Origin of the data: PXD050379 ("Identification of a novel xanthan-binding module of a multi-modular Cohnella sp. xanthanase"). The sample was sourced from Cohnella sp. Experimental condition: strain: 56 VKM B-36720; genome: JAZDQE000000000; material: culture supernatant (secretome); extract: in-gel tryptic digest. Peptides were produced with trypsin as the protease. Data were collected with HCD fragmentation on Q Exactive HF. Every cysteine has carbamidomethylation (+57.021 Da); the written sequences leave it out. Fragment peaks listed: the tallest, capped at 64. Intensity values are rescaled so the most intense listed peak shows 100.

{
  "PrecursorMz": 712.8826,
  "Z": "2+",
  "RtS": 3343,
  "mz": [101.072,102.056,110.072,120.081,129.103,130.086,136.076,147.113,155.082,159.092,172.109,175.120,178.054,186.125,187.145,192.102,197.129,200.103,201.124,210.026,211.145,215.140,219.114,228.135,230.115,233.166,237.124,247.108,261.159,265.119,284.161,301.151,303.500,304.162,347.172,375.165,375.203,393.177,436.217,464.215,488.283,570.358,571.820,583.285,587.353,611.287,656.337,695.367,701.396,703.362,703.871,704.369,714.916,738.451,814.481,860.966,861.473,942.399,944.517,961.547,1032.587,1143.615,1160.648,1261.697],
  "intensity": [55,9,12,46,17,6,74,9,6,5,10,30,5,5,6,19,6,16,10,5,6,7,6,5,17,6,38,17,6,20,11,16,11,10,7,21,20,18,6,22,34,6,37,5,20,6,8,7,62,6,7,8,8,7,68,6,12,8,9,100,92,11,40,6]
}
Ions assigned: 175.120 (y_1 +R) | 304.162 (y_2 +E) | 375.203 (y_3 +A) | 488.283 (y_4 +L) | 587.353 (y_5 +V) | 701.396 (y_6 +N) | 814.481 (y_7 +L) | 961.547 (y_8 +F) | 1032.587 (y_9 +A) | 1160.648 (y_10 +Q) | 1261.697 (y_11 +T) | 265.119 (b_2 +YT) | 393.177 (b_3 +Q) | 464.215 (b_4 +A) | 611.287 (b_5 +F) | 944.517 (y_8-NH3) | 1143.615 (y_10-NH3) | 571.820 (y_10-H2O++) | 247.108 (b_2-H2O) | 375.165 (b_3-H2O) | 237.124 (a_2) | 436.217 (a_4) | 583.285 (a_5) | 703.871 (p-H2O++) | 704.369 (p-NH3++) | 172.109 (internal QA-CO) | 200.103 (internal QA) | 219.114 (internal AF) | 228.135 (internal LN) | 230.115 (internal TQ) | 233.166 (internal FL-CO) | 261.159 (internal FL) | 301.151 (internal TQA) | 347.172 (internal QAF) | 101.072 (Q immonium) | 102.056 (E immonium) | 120.081 (F immonium) | 136.076 (Y immonium)
Assignment: YTQAFLNVLAER 99%
Mods: none; Intensity explained: 82%; Backbone bonds with an ion: 11 of 11; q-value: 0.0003; Source protein: DUF1641 domain-containing protein (KB449_34310, A0ABT6TTK9); Location: 128-139; Observed mass: 1423.751 Da